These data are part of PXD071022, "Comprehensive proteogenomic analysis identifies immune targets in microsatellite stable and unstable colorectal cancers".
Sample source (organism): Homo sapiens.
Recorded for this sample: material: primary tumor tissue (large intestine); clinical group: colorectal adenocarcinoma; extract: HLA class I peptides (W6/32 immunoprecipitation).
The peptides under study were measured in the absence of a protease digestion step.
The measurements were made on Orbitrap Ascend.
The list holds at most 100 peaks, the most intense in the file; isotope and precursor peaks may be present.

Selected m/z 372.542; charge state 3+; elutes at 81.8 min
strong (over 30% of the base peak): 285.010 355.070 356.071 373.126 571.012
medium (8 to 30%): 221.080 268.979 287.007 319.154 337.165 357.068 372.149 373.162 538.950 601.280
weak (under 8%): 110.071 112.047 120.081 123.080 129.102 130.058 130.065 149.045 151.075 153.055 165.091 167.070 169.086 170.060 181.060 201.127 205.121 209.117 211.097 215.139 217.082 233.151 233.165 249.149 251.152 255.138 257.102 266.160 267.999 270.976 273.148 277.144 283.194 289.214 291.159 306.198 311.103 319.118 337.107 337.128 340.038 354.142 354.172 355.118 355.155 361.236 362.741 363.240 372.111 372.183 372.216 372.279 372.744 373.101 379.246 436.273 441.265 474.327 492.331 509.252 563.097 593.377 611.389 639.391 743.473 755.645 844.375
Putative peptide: DEFIHKITL, very likely
Chemical formula: C52H82N12O15 | Share of listed intensity explained: 6% | Bonds covered: 5 of 8 | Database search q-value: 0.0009 | From protein: Calmodulin-like protein 4 (CALML4, Q96GE6) | Location: 183-191 | Protein's organism: Homo sapiens | Stretches of unproven order: D1-E2, K6-I7, T8-L9
Assigned peaks: a2 = 217.082 | immonium F = 120.081 | y5^2+ = 306.198 | y5 = 611.389 | immonium H = 110.071 | y4 = 474.327 | y2 = 233.151 | y2-H2O = 215.139 | y7^2+ = 436.273 | y5-H2O = 593.377 | y6^2+ = 362.741